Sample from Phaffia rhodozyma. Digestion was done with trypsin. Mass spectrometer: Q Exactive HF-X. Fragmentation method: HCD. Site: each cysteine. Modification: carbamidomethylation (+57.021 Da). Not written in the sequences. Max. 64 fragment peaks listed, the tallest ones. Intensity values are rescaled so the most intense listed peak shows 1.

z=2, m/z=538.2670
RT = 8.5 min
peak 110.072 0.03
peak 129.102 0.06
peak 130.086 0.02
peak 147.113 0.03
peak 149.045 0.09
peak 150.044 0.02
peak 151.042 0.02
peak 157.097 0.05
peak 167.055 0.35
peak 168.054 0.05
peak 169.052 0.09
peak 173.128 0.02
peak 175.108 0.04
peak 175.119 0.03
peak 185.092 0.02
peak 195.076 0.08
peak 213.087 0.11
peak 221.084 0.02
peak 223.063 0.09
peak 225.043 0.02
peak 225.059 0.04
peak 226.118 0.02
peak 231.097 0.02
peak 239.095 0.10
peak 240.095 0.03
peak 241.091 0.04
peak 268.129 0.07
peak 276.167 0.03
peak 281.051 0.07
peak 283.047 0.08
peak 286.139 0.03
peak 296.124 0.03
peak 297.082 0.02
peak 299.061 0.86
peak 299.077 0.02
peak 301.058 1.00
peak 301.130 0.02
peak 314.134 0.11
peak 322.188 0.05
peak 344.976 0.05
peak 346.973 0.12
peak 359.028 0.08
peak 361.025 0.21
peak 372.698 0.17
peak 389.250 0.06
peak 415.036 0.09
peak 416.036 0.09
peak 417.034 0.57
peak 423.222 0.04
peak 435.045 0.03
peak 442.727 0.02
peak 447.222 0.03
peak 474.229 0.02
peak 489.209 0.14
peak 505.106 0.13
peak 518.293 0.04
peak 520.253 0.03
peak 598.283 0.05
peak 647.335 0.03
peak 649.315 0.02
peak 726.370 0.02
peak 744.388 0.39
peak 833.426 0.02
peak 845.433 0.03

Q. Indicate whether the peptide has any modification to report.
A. Yep: acetylation on the N-terminus and a diglycine remnant of ubiquitin on K7.

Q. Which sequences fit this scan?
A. {"[+42.0106]-STTPEEK[+114.0429]K": "high, 99%"}

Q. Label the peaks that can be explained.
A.
744.388  y5
372.698  y5²⁺
213.087  b2-H2O
314.134  b3-H2O
389.250  y2
129.102  y1-H2O
423.222  y6²⁺
518.293  y3
147.113  y1
845.433  y6
647.335  y4
130.086  y1-NH3
231.097  b2
726.370  y5-H2O